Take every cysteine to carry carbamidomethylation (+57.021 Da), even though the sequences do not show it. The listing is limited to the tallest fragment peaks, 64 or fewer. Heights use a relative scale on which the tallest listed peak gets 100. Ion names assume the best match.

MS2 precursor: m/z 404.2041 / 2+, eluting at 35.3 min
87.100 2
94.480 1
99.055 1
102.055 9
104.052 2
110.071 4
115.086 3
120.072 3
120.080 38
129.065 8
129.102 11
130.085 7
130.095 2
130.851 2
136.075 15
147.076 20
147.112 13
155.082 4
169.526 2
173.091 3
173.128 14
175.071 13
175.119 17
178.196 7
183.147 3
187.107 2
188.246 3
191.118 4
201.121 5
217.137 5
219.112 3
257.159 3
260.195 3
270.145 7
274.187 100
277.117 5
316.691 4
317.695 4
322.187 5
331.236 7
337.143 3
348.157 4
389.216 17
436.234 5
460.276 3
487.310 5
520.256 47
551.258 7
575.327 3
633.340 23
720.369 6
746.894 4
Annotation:
175.119: y1 +R
274.187: y2 +V
389.216: y3 +D
520.256: y4 +M
633.340: y5 +I
720.369: y6 +S
175.071: b2 +SS
257.159: y2-NH3
270.145: b3-H2O
147.076: a2
173.128: internal-SI-CO
201.121: internal-SI
104.052: imm. M
Top hit: SSIMDVR (very strong, 99%)
Modified residues: none; Calculated monoisotopic mass: 806.3956 Da; Error: -2.5 ppm; Intensity explained: 56%; Bonds covered: 6 of 6; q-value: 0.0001; Taxon: Homo sapiens; Residues the ladder does not order: none

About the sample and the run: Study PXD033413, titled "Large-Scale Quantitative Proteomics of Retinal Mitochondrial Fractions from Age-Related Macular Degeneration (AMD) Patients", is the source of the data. Origin (species): Homo sapiens. The sample: material: retinal pigment epithelium, organelle-enriched fraction; clinical group: no AMD (Minnesota Grading System stage 1). Cleavage enzyme: trypsin. The instrument in this experiment was Orbitrap Fusion Lumos.